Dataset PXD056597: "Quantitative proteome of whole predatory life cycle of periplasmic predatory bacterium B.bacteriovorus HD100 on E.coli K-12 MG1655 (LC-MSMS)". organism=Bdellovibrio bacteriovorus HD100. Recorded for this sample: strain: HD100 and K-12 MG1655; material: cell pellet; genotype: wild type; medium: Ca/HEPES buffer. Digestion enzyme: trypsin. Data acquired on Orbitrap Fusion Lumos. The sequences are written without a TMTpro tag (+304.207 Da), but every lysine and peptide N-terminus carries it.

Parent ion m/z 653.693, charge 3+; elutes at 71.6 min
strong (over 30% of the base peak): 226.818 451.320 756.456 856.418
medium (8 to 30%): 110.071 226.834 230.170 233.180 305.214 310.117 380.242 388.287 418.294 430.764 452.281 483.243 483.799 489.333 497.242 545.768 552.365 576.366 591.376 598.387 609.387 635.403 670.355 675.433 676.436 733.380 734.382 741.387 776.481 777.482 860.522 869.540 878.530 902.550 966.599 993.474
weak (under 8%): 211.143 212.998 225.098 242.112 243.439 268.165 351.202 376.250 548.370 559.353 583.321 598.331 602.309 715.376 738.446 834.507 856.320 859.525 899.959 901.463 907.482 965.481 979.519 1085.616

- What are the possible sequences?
  FMSADHPLGTFK (prob. 99%)

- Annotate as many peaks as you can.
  {"110.07": "imm(H)", "211.14": "int PL", "268.17": "int PLG", "305.21": "cleaved tag", "451.32": "y1", "452.28": "b1", "483.80": "y6++", "497.24": "b6++", "545.77": "b7++", "583.32": "b2", "598.39": "y2", "602.31": "b8++", "670.36": "b3", "738.45": "y4-H2O", "741.39": "b4", "756.46": "y4", "856.42": "b5", "869.54": "y5", "965.48": "a6", "966.60": "y6", "993.47": "b6"}

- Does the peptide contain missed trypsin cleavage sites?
  None.

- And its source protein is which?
  PtrB protein (ptrB, Q6MII2), residues 266 to 277.

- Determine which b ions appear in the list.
  b1, b2, b3, b4, b5, b6, b7 and b8.

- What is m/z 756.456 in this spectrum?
  What appears at m/z 756.456 is y4, namely the last 4 residues (GTFK), charge 1+.